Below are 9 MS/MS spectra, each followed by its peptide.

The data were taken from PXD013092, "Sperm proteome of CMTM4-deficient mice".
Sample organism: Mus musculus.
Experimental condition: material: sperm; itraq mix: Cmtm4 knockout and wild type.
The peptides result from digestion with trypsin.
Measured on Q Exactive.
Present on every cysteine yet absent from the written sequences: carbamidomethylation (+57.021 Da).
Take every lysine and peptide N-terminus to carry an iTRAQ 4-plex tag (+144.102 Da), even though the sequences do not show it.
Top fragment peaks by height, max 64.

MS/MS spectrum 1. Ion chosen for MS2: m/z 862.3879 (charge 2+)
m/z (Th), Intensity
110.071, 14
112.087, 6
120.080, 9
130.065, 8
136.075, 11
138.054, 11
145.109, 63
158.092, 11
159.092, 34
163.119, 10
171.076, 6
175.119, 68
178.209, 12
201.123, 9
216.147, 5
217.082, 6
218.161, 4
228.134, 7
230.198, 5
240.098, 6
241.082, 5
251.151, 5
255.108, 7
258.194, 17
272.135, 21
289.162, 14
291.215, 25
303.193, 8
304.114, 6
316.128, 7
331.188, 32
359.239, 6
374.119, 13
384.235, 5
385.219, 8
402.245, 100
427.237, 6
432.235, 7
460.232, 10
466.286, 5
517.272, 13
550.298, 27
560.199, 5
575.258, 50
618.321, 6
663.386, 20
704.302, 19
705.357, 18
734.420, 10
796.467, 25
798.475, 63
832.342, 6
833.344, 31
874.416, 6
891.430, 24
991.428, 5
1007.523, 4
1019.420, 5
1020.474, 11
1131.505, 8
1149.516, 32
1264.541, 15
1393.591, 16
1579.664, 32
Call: WEDEEWSTDLNR, near certain, 99%
Monoisotopic mass: 1722.7607 Da; Explained intensity: 64%; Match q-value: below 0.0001; Protein's organism: Mus musculus
Interpreted peaks: {"Imm-R-NH3": 112.09, "tag ion": 145.11, "y1-NH3": 158.09, "Imm-W": 159.09, "y1": 175.12, "internal TD": 217.08, "internal LN": 228.13, "y2-NH3": 272.14, "y2": 289.16, "a1": 303.19, "internal STD": 304.11, "internal EW": 316.13, "b1": 331.19, "internal EDE": 374.12, "y3-H2O": 384.24, "y3-NH3": 385.22, "y3": 402.25, "a2": 432.24, "b2": 460.23, "y4": 517.27, "internal DEEW": 560.20, "b3": 575.26, "y5": 618.32, "b4": 704.30, "y6": 705.36, "b5": 833.34, "y7": 891.43, "a6": 991.43, "b6": 1019.42, "y8": 1020.47, "y9-H2O": 1131.51, "y9": 1149.52, "y10": 1264.54, "y11": 1393.59}

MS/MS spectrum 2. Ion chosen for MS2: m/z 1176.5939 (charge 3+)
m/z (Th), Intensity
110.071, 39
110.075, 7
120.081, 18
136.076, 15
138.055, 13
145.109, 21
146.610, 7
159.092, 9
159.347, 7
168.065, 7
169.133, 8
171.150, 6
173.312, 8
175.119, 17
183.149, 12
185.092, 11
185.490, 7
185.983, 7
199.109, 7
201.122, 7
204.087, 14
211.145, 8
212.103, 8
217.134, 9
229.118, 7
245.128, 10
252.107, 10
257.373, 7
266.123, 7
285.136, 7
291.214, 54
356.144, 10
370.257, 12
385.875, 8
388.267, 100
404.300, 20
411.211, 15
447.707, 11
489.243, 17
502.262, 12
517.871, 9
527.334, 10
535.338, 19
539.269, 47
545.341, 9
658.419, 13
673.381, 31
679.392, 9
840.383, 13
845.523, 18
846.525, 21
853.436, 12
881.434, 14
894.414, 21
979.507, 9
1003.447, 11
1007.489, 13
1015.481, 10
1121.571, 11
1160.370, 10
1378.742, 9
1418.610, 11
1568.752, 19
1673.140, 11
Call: EHQPEEILFHNAEPSMGTVVDLDLFFPK, very likely, 90%
Monoisotopic mass: 3526.7686 Da; Explained intensity: 41%; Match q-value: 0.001; Protein's organism: Mus musculus
Interpreted peaks: {"Imm-H": 110.07, "Imm-F": 120.08, "tag ion": 145.11, "y1": 291.21, "internal PEE": 356.14, "y2-H2O": 370.26, "y2": 388.27, "b2": 411.21, "b6++": 447.71, "y3": 535.34, "b3": 539.27, "b6": 894.41, "b7": 1007.49}

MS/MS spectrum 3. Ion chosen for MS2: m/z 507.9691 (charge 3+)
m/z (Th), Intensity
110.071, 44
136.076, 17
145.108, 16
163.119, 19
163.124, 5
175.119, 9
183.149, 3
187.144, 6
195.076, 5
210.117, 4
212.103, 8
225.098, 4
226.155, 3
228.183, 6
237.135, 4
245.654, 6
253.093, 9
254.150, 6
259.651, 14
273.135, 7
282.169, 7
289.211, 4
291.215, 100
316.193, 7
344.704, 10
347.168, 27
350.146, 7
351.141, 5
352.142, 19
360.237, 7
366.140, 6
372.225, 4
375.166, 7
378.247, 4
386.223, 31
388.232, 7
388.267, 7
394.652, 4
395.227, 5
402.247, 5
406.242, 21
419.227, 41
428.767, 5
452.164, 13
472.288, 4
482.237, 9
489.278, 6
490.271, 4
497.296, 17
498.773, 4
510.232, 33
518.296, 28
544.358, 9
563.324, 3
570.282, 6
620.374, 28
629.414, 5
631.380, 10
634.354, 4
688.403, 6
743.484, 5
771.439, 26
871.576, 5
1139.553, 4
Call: HHVLGTIITDK, near certain, 99%
Monoisotopic mass: 1520.8918 Da; Explained intensity: 55%; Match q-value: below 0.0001; Protein's organism: Mus musculus
Interpreted peaks: {"Imm-H": 110.07, "tag ion": 145.11, "b2++": 210.12, "internal HV": 237.14, "y3++": 254.15, "b3++": 259.65, "b1": 282.17, "y1": 291.22, "b4++": 316.19, "b5++": 344.70, "b6-H2O++": 386.22, "y2-H2O": 388.23, "b6++": 395.23, "y2": 406.24, "b2": 419.23, "y3-H2O": 489.28, "b3": 518.30, "y4": 620.37, "b4": 631.38, "b5": 688.40, "b6-H2O": 771.44}

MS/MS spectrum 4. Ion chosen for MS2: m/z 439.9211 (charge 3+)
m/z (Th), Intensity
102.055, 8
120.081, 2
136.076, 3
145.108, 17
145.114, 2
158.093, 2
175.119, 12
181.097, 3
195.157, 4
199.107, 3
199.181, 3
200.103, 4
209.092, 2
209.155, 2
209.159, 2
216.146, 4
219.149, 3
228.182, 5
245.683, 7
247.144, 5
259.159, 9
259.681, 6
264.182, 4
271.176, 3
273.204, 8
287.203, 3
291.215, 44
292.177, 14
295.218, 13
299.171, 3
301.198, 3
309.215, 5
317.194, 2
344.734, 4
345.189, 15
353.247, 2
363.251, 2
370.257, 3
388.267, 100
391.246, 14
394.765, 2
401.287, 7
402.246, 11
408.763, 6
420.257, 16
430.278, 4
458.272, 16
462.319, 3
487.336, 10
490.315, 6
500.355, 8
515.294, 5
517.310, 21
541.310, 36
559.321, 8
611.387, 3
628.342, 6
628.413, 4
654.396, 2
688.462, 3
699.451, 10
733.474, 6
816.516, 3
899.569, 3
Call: AELTIEPEK, near certain, 99%
Monoisotopic mass: 1316.7431 Da; Explained intensity: 41%; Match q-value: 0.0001; Protein's organism: Mus musculus
Interpreted peaks: {"Imm-E": 102.06, "tag ion": 145.11, "b1": 216.15, "y3++": 259.16, "y1-H2O": 273.20, "y1": 291.22, "a2": 317.19, "b2": 345.19, "y2-H2O": 402.25, "y2": 420.26, "a3": 430.28, "b3": 458.27, "y3": 517.31, "b4-H2O": 541.31, "b4": 559.32, "y4-H2O": 628.34, "b5-H2O": 654.40}

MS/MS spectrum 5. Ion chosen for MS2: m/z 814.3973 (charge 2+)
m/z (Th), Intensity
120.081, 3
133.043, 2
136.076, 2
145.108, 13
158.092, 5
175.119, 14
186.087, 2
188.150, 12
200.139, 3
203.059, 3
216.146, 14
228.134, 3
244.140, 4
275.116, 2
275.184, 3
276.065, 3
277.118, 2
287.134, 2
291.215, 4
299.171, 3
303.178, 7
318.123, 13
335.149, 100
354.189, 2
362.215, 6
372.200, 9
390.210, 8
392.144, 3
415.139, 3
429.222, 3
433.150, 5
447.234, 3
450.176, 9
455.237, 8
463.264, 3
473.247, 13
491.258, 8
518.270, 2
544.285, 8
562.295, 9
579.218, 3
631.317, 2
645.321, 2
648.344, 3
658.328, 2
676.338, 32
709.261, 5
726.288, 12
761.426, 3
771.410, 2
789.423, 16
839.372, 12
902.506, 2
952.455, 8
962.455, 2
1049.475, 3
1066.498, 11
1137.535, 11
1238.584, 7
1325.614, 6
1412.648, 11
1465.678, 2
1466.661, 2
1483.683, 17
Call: ASSTANLIFEDCR, near certain, 99%
Monoisotopic mass: 1626.7794 Da; Explained intensity: 87%; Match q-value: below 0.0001; Protein's organism: Mus musculus
Interpreted peaks: {"Imm-F": 120.08, "Imm-C(cam)": 133.04, "tag ion": 145.11, "y1-NH3": 158.09, "y1": 175.12, "internal AN": 186.09, "a1": 188.15, "internal NL-CO": 200.14, "b1": 216.15, "internal NL": 228.13, "a2": 275.18, "internal DC": 276.07, "internal FE": 277.12, "internal TAN": 287.13, "internal ANL": 299.17, "b2": 303.18, "y2-NH3": 318.12, "y2": 335.15, "a3": 362.22, "b3-H2O": 372.20, "b3": 390.21, "internal FED": 392.14, "y3-NH3": 433.15, "y3": 450.18, "a4": 463.26, "b4-H2O": 473.25, "b4": 491.26, "b5-H2O": 544.29, "b5": 562.30, "y4": 579.22, "a6": 648.34, "b6-H2O": 658.33, "b6": 676.34, "y5-NH3": 709.26, "y5": 726.29, "a7": 761.43, "b7-H2O": 771.41, "b7": 789.42, "y6": 839.37, "b8": 902.51, "y7": 952.46, "y8-NH3": 1049.48, "y8": 1066.50, "y9": 1137.54, "y10": 1238.58, "y11": 1325.61, "y12": 1412.65}

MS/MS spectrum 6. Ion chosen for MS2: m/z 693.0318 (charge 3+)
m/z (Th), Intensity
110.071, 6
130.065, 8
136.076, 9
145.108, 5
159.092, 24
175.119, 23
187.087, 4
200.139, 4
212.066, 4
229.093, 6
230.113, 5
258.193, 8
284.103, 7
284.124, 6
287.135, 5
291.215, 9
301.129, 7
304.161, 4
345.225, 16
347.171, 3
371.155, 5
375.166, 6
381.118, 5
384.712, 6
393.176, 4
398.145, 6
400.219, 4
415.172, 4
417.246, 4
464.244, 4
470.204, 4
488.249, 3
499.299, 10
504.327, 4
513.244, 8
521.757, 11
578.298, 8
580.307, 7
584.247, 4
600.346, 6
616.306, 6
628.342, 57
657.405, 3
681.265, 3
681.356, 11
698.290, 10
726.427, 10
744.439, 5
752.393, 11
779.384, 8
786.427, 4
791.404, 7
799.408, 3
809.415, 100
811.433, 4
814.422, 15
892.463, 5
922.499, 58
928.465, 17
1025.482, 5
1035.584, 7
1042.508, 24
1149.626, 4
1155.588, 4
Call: LSPGEWNNLIGATYIER, near certain, 99%
Monoisotopic mass: 2076.0762 Da; Explained intensity: 77%; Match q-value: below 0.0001; Protein's organism: Mus musculus
Interpreted peaks: {"Imm-Y": 136.08, "tag ion": 145.11, "Imm-W": 159.09, "y1": 175.12, "internal NN": 229.09, "internal GAT": 230.11, "b1": 258.19, "internal PGE": 284.12, "y2-NH3": 287.14, "internal WN": 301.13, "y2": 304.16, "b2": 345.23, "internal SPGE": 371.16, "internal GATY": 393.18, "y3-NH3": 400.22, "internal WNN": 415.17, "y3": 417.25, "internal PGEW": 470.20, "b4": 499.30, "y4": 580.31, "internal PGEWN": 584.25, "a5": 600.35, "b5": 628.34, "y5": 681.36, "internal PGEWNN": 698.29, "y6": 752.39, "a6": 786.43, "y7-H2O": 791.40, "y7": 809.42, "b6": 814.42, "y8": 922.50, "b7": 928.47, "b8-NH3": 1025.48, "y9": 1035.58, "b8": 1042.51, "y10": 1149.63, "b9": 1155.59}

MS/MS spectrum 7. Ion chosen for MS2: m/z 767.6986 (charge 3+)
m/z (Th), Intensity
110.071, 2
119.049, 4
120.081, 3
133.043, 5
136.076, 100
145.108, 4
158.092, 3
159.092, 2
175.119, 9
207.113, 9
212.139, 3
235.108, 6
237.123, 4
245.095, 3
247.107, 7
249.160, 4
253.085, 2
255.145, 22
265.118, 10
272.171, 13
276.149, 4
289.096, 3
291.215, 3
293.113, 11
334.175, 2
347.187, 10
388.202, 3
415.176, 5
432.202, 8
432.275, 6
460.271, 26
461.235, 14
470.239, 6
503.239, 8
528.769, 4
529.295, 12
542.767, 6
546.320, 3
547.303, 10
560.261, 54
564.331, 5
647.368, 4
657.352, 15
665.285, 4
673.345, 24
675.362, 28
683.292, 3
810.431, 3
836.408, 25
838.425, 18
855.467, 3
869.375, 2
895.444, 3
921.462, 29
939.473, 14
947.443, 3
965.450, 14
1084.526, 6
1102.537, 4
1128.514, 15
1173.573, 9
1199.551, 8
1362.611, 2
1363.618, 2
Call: MALSQYTYAYEYLGACPR, near certain, 99%
Monoisotopic mass: 2300.0728 Da; Explained intensity: 88%; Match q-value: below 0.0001; Protein's organism: Mus musculus
Interpreted peaks: {"Imm-C(cam)": 133.04, "Imm-Y": 136.08, "tag ion": 145.11, "y1-NH3": 158.09, "y1": 175.12, "internal YA-CO": 207.11, "internal YA": 235.11, "internal YT-CO": 237.12, "internal YT-H2O": 247.11, "y2-NH3": 255.15, "internal YT": 265.12, "y2": 272.17, "b1": 276.15, "internal GAC": 289.10, "internal YE": 293.11, "internal YLG": 334.18, "b2": 347.19, "y3-NH3": 415.18, "y3": 432.20, "a3": 432.28, "b3": 460.27, "y4": 503.24, "b4-H2O": 529.30, "b4": 547.30, "y5": 560.26, "a5": 647.37, "b5-H2O": 657.35, "y6": 673.35, "b5": 675.36, "a6": 810.43, "y7": 836.41, "b6": 838.43, "y14-NH3++": 869.38, "b7-H2O": 921.46, "b7": 939.47, "y8-H2O": 947.44, "y8": 965.45, "b8-H2O": 1084.53, "b8": 1102.54, "y9": 1128.51, "b9": 1173.57, "y10": 1199.55, "y11": 1362.61, "y11 M+1": 1363.62}

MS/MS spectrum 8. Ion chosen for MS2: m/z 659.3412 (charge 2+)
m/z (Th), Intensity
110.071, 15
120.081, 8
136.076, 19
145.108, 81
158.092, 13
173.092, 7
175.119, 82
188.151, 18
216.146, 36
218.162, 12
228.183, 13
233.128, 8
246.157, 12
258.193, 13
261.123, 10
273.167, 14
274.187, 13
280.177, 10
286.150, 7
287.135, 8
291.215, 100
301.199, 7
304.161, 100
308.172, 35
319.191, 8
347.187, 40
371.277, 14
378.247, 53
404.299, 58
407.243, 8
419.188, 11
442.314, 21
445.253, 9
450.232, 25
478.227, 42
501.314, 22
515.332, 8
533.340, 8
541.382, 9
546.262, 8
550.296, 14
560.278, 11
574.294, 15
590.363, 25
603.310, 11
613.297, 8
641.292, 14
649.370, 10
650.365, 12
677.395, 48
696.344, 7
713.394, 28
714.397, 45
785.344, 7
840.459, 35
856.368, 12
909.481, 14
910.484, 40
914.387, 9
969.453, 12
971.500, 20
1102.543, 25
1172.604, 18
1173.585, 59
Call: AMMYSGELK, near certain, 99%
Monoisotopic mass: 1316.6712 Da; Explained intensity: 44%; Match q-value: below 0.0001; Protein's organism: Mus musculus
Interpreted peaks: {"Imm-Y": 136.08, "tag ion": 145.11, "a1": 188.15, "b1": 216.15, "y1-NH3": 274.19, "y1": 291.22, "a2": 319.19, "b2": 347.19, "y2": 404.30, "a3": 450.23, "b3": 478.23, "y3-H2O": 515.33, "y3": 533.34, "y4": 590.36, "a4": 613.30, "b4": 641.29, "y5": 677.40, "b6": 785.34, "y6": 840.46, "b7": 914.39, "y7": 971.50, "y8": 1102.54}

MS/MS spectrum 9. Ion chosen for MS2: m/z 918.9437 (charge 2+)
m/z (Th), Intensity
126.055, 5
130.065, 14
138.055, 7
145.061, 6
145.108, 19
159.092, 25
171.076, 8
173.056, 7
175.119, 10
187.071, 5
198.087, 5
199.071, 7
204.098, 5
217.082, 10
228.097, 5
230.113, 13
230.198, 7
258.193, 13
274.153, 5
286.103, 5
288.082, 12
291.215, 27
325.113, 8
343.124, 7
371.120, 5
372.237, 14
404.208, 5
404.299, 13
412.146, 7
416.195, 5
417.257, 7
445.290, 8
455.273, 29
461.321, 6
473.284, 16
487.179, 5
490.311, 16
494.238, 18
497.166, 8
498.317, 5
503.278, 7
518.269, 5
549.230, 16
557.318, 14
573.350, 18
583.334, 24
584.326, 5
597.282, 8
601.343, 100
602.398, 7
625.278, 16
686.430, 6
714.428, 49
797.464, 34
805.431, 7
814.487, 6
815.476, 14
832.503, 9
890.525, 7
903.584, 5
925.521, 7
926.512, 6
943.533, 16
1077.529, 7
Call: LNTQITQWSGSTDGNA, near certain, 99%
Monoisotopic mass: 1835.8772 Da; Explained intensity: 58%; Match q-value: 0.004; Protein's organism: Mus musculus
Interpreted peaks: {"internal SG": 145.06, "tag ion": 145.11, "Imm-W": 159.09, "internal DG": 173.06, "y2-NH3": 187.07, "internal TD-H2O": 199.07, "y2": 204.10, "internal TD": 217.08, "internal TQ": 230.11, "a1": 230.20, "b1": 258.19, "b2": 372.24, "internal TQW": 416.20, "a3": 445.29, "b3-H2O": 455.27, "b3": 473.28, "a4": 573.35, "b4-H2O": 583.33, "b4": 601.34, "a5": 686.43, "b5": 714.43, "b6-H2O": 797.46, "b6": 815.48, "b7-H2O": 925.52, "b7-NH3": 926.51, "b7": 943.53}